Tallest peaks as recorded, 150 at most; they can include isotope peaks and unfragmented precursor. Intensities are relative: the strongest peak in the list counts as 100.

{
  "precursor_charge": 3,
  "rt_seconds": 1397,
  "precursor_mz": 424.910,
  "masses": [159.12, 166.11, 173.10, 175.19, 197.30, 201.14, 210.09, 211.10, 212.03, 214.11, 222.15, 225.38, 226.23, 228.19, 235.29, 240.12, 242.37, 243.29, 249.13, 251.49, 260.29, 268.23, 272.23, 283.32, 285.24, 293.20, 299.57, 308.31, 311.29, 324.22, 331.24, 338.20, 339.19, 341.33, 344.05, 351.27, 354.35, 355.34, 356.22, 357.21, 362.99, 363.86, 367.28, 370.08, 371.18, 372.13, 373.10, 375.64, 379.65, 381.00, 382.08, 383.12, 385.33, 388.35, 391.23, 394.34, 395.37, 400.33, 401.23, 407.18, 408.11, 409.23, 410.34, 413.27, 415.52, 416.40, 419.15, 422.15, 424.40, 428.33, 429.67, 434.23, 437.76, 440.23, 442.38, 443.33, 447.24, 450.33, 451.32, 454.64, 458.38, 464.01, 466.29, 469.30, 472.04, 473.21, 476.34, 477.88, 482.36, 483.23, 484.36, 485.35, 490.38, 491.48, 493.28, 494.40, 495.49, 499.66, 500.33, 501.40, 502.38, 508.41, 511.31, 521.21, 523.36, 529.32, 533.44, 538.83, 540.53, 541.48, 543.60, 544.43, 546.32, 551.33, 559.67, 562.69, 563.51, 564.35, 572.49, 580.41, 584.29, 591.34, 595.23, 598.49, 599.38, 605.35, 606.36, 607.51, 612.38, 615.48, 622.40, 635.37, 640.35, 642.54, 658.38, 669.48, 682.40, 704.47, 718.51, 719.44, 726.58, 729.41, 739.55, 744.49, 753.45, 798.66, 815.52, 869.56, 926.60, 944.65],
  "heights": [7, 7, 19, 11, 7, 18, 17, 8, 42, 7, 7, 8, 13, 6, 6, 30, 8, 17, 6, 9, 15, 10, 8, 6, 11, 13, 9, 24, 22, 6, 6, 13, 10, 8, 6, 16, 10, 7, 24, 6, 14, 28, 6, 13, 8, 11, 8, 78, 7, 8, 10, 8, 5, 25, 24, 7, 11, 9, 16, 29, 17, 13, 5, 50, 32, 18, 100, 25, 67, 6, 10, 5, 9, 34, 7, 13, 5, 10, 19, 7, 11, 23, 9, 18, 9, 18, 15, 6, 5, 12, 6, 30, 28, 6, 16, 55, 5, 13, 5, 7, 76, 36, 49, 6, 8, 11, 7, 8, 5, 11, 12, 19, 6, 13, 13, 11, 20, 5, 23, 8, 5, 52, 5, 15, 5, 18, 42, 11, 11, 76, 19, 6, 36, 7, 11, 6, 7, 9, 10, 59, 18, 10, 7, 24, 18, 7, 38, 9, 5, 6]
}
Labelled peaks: y2 at 260.29; y3 at 388.35; y4 at 502.38; y5 at 615.48; y5++ at 308.31; y6 at 744.49; y7 at 815.52; y8 at 944.65; y9++ at 508.41; y10++ at 572.49; b4 at 458.38; b5 at 529.32; b6 at 658.38; b8++ at 443.33; b4-H2O at 440.23; parent-H2O+++ at 419.15
Proposed sequence: EKAEAELNKLK
Est. probability: 99%
Modifications: none
Molecular formula: C55H97N15O19
Theoretical neutral mass: 1271.7085 Da
Bond coverage: 9 of 10
Residues the ladder does not order: L10-K11

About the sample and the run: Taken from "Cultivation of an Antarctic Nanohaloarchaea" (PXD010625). The study cultivates the Antarctic nanohaloarchaeon Candidatus Nanohaloarchaeum antarcticus and shows it depends on the haloarchaeal host Halorubrum lacusprofundi. Proteomics of an enrichment co-culture rich in the nanohaloarchaeon assessed its metabolic pathways and the very large SPEARE protein. Protein from one culture was separated by gel electrophoresis into molecular-weight slices, and each slice was analysed. Experimental condition: run type: fraction series; organism: Candidatus Nanohaloarchaeum antarcticus with Halorubrum lacusprofundi (enrichment co-culture); material: cells (whole cell protein extract); extract: SDS-PAGE gel slice, in-gel trypsin digest; fraction: gel slice 175-315 kDa. The proteins were cleaved with trypsin. Which instrument? Orbitrap Fusion Lumos. Fragment m/z values are accurate only to about 0.5.